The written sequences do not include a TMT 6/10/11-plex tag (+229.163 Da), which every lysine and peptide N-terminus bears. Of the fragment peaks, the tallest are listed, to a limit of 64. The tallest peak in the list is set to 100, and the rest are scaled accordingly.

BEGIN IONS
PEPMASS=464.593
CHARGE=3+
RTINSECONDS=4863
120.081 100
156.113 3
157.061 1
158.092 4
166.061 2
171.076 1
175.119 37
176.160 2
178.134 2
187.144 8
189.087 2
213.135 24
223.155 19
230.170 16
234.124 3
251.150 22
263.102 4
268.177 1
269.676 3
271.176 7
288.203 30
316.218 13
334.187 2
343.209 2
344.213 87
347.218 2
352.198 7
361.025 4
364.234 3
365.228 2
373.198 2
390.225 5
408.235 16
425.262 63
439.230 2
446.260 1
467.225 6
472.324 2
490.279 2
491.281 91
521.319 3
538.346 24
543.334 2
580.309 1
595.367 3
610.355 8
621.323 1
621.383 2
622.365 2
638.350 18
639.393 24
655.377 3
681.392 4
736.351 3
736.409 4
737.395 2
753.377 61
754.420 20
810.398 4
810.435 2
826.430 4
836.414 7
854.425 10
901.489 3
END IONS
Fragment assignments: {"175.119": "y1", "288.203": "y2", "425.262": "y3", "213.135": "y3^2", "538.346": "y4", "269.676": "y4^2", "639.393": "y5", "754.420": "y6", "901.489": "y7", "344.213": "b1", "491.281": "b2", "638.350": "b3", "753.377": "b4", "854.425": "b5", "158.092": "y1-NH3", "271.176": "y2-NH3", "408.235": "y3-NH3", "521.319": "y4-NH3", "621.383": "y5-H2O", "622.365": "y5-NH3", "736.409": "y6-H2O", "737.395": "y6-NH3", "621.323": "b3-NH3", "736.351": "b4-NH3", "836.414": "b5-H2O", "316.218": "a1", "610.355": "a3", "826.430": "a5", "223.155": "int LH-CO", "251.150": "int LH", "263.102": "int FD", "334.187": "int TLH-H2O", "352.198": "int TLH", "364.234": "int LHI", "467.225": "int DTLH", "120.081": "imm F", "230.170": "whole tag"}
Possible peptides:
- NFFDTLHIR (99%)
Calculated mass: 1390.7560 Da; Share of listed intensity explained: 92%; Cleavages seen: 8 of 8; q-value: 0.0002; Protein match: Glycine cleavage system P protein (Gldc, Q9VH09); Residues: 407-415; Measured neutral mass: 1390.757 Da

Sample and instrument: Origin (species): Drosophila melanogaster. Peptides were produced with trypsin as the protease. Note that the data were acquired on Orbitrap Fusion with HCD fragmentation.